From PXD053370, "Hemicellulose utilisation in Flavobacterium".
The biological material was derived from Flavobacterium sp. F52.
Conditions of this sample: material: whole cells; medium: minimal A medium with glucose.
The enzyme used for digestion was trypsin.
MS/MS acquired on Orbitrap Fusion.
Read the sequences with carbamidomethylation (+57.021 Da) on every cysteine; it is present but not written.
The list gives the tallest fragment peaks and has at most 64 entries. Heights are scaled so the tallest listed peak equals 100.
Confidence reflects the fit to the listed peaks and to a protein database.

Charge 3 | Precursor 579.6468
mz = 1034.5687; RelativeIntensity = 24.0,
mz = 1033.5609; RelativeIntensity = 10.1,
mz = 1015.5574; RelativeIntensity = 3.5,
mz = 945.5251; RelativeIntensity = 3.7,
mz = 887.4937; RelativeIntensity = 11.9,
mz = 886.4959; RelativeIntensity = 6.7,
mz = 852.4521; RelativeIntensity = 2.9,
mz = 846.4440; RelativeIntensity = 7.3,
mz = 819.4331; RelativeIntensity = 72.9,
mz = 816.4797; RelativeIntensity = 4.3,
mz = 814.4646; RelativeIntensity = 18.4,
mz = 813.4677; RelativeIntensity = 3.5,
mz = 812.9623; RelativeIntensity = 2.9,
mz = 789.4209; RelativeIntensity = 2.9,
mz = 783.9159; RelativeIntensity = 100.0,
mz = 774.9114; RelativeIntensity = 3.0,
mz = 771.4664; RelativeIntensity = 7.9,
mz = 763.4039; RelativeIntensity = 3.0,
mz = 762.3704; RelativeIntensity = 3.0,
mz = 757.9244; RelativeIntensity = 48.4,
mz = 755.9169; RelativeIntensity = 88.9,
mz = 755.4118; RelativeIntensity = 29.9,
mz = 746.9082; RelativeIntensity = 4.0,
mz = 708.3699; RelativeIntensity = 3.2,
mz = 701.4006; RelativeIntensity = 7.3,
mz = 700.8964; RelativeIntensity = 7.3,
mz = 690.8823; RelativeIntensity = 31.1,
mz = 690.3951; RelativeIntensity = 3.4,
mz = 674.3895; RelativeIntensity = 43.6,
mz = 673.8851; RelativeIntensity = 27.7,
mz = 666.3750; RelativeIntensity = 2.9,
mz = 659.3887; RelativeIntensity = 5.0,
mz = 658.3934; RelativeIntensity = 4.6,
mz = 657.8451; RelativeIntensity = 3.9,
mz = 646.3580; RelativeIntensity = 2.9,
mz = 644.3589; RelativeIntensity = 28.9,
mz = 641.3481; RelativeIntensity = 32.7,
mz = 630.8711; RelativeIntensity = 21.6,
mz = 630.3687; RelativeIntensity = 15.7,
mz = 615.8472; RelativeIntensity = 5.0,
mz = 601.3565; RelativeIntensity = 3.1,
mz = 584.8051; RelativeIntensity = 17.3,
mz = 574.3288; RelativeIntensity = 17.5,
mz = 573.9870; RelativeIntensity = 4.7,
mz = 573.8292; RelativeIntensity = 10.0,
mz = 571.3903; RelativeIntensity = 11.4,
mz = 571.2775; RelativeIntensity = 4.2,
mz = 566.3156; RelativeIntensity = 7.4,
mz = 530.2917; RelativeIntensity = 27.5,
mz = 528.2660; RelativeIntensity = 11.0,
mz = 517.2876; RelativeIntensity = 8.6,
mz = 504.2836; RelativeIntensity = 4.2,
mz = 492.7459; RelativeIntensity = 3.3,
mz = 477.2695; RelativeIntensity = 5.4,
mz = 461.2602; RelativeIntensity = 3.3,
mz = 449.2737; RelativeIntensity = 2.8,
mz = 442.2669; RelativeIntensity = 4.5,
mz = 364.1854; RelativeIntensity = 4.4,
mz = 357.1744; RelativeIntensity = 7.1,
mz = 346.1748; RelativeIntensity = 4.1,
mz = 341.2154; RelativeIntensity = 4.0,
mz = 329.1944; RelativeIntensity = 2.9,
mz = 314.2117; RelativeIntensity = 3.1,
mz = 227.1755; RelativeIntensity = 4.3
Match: VAGEVLLAFETEFRR (prob. 50%) or VAGEVLIAFETEFRR (prob. 50%)
Mass alone cannot separate the I and L versions.
Observed mass: 1735.919 Da
Assigned peaks for the first candidate:
- 346.1748: y5-NH3^2
- 357.1744: b4
- 461.2602: y3-NH3
- 492.7459: y7^2
- 528.2660: y8^2
- 584.8051: y9^2
- 641.3481: y10^2
- 690.8823: y11^2
- 708.3699: y5
- 755.4118: y12^2
- 774.9114: y13-H2O^2
- 783.9159: y13^2
- 819.4331: y14^2